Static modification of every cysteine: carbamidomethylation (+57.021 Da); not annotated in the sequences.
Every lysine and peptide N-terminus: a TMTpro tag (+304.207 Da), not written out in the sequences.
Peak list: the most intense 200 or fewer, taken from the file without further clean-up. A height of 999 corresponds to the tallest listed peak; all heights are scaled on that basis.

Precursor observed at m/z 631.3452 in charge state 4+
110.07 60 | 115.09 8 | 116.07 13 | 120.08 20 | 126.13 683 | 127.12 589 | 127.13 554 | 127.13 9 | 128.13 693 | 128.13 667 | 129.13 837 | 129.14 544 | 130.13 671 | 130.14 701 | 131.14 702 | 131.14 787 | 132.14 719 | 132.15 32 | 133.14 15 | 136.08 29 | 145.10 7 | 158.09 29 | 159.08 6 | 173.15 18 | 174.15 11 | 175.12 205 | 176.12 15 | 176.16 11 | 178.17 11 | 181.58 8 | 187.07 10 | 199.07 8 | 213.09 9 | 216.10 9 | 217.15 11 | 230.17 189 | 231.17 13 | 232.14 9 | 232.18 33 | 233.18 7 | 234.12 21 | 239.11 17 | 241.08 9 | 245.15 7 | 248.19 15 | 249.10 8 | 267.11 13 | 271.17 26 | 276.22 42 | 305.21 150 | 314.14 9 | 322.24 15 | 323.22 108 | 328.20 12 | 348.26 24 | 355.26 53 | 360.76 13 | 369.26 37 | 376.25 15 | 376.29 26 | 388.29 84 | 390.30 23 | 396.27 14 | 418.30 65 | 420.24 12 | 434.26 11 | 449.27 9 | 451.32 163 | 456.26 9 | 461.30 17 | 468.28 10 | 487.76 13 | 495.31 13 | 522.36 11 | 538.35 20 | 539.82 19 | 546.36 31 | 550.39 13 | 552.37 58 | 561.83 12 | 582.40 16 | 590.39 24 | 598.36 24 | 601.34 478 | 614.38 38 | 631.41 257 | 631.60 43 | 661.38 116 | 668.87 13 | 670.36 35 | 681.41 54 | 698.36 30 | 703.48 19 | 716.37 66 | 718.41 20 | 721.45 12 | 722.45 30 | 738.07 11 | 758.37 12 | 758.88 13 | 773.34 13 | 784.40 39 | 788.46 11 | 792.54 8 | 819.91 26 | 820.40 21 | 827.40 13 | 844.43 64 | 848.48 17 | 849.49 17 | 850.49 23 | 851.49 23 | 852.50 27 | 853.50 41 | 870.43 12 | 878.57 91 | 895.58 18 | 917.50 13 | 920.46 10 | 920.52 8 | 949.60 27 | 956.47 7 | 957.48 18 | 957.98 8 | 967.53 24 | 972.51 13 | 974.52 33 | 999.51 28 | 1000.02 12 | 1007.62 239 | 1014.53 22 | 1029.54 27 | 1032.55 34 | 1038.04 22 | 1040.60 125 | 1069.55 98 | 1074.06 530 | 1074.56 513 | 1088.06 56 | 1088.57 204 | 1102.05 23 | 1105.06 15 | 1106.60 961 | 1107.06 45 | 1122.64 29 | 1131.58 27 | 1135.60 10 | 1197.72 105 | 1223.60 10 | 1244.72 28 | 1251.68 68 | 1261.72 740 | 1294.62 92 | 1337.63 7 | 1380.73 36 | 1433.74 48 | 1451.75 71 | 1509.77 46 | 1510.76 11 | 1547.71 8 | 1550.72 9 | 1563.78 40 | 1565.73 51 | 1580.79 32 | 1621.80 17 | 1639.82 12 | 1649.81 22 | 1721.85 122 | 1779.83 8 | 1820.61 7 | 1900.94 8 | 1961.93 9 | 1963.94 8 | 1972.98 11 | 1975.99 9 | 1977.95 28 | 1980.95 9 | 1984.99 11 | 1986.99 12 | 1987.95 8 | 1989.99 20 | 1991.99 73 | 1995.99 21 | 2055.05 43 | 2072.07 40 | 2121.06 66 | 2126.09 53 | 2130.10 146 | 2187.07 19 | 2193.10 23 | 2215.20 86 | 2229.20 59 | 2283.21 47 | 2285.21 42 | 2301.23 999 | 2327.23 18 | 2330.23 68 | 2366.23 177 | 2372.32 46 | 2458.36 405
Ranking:
  KM(ox)EEEEDESALKR	good
PTMs: oxidation on M2; Formula: C88[13C]21H183N21[15N]6O37S; Theoretical neutral mass: 2521.3516 Da; Mass error: +0.1 ppm; Share of listed intensity explained: 50%; Cleavages seen: 11 of 12; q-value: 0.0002; Protein match: DNA replication licensing factor MCM6 (Mcm6, P97311); Protein positions: 733-745; Observed mass: 2521.352 Da
Fragment assignments: tag reporter at 126.13, tag reporter at 127.12, tag reporter at 127.13, tag reporter at 127.13, tag reporter at 128.13, tag reporter at 128.13, tag reporter at 129.13, tag reporter at 129.14, tag reporter at 130.13, tag reporter at 130.14, tag reporter at 131.14, tag reporter at 131.14, tag reporter at 132.14, tag reporter at 132.15, tag reporter at 133.14, y1-NH3+ at 158.09, y1+ at 175.12, y1+ M+1 at 176.12, intact tag at 305.21, y3++ at 360.76, b1++ at 369.26, y4++ at 396.27, y6-H2O++ at 495.31, y7++ at 561.83, y2-NH3+ at 590.39, y3-NH3+ at 703.48, b7++ at 758.37, b7++ M+1 at 758.88, y11++ at 819.91, y11++ M+1 at 820.40, y5+ at 878.57, b3-CH4SO+ at 949.60, y6+ at 1007.62, y7+ at 1122.64, y8+ at 1251.68, y9+ at 1380.73, b7-CH4SO+ at 1451.75, y10+ at 1509.77, y10+ M+1 at 1510.76, b8-CH4SO+ at 1580.79, y12-CH4SO+ at 1721.85, b12-H2O+ at 2330.23

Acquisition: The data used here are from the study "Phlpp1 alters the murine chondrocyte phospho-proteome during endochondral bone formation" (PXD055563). The specimen is from Mus musculus. Conditions of this sample: material: chondrocytes; extract: total protein (unenriched); fraction: 09. Protein digestion was performed with trypsin. Acquisition instrument: Orbitrap Fusion Lumos.